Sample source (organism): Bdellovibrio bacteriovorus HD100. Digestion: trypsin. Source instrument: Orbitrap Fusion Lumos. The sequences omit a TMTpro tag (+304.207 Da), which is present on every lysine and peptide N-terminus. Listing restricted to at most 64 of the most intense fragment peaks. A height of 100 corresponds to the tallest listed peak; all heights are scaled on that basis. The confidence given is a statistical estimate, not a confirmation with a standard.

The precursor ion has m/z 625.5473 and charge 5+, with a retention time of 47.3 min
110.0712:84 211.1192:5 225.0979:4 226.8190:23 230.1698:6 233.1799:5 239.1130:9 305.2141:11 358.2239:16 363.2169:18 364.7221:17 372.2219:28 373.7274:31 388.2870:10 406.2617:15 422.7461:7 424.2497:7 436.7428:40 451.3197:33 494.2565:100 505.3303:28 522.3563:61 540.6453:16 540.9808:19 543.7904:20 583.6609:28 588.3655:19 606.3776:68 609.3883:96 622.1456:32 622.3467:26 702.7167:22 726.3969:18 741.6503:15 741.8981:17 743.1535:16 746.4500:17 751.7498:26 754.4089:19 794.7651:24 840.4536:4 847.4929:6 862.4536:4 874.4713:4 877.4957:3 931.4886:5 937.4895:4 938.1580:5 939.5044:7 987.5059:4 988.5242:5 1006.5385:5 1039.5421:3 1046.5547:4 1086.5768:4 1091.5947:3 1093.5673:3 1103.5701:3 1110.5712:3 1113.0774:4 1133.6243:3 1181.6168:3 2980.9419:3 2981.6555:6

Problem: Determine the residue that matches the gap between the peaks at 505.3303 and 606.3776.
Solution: The gap amounts to 101.0473; the matching residue is threonine (T) at residue mass 101.0477.

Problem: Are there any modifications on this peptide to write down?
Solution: None to report.

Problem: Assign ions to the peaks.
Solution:
Imm-H	110.0712
int(TH-CO)	211.1192
int(HS)	225.0979
int(TH)	239.1130
tag ion	305.2141
b_4-H2O^2	363.2169
y_4-H2O^2	364.7221
b_4^2	372.2219
y_4^2	373.7274
b_1	406.2617
y_5^2	424.2497
b_5^2	436.7428
y_1	451.3197
b_6^2	494.2565
b_2	505.3303
y_2	522.3563
b_9^3	540.6453
b_9^3 isotope	540.9808
b_7^2	543.7904
b_10^3	583.6609
b_3-H2O	588.3655
b_3	606.3776
y_3	609.3883
prec-NH3^5	622.1456
prec-NH3^5 isotope	622.3467
y_4	746.4500
y_5	847.4929
b_11^2	939.5044
b_6	987.5059
b_7	1086.5768
y_9	1133.6243

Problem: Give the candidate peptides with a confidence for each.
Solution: TVTHEDVTKEELGGATTHSAK (prob. 99%)